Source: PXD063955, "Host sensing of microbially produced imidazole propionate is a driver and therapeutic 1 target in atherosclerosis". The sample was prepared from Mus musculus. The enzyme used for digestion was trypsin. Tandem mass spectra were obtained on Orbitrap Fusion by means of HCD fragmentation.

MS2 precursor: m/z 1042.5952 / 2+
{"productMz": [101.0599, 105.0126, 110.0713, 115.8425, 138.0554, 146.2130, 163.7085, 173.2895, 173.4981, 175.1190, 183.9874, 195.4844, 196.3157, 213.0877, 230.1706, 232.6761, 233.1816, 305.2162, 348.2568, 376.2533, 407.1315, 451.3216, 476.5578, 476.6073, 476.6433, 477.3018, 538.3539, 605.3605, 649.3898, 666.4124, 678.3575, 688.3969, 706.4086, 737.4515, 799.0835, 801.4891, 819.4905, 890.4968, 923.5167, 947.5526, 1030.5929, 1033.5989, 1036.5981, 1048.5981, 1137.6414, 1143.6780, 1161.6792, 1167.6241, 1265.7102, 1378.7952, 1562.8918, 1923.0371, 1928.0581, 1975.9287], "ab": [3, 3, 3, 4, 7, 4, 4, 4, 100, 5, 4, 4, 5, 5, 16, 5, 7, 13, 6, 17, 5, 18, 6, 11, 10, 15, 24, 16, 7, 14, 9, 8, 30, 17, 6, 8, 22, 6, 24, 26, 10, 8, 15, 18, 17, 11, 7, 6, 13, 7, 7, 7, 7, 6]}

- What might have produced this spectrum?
  #1 [+304.2071]-ATQTLQTLGEAQSK[+304.2071] (99%)

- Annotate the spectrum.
  305.2162	tag ion
348.2568	a1
376.2533	b1
451.3216	y1
477.3018	b2
538.3539	y2
605.3605	b3
649.3898	y3-NH3
666.4124	y3
688.3969	b4-H2O
706.4086	b4
737.4515	y4
801.4891	b5-H2O
819.4905	b5
923.5167	y6
947.5526	b6
1030.5929	b7-H2O
1033.5989	precursor-H2O^2+
1036.5981	y7
1048.5981	b7
1137.6414	y8
1143.6780	b8-H2O
1161.6792	b8
1265.7102	y9
1378.7952	y10

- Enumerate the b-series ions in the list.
  b1, b2, b3, b4, b5, b6, b7 and b8.

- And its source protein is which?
  Myb-binding protein 1A (Mybbp1a, Q7TPV4), residues 1060 to 1073.

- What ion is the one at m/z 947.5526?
  The peak at m/z 947.5526 is b6: the first 6 residues (ATQTLQ), charge 1+.

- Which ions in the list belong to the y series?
  y1, y2, y3, y4, y6, y7, y8, y9 and y10.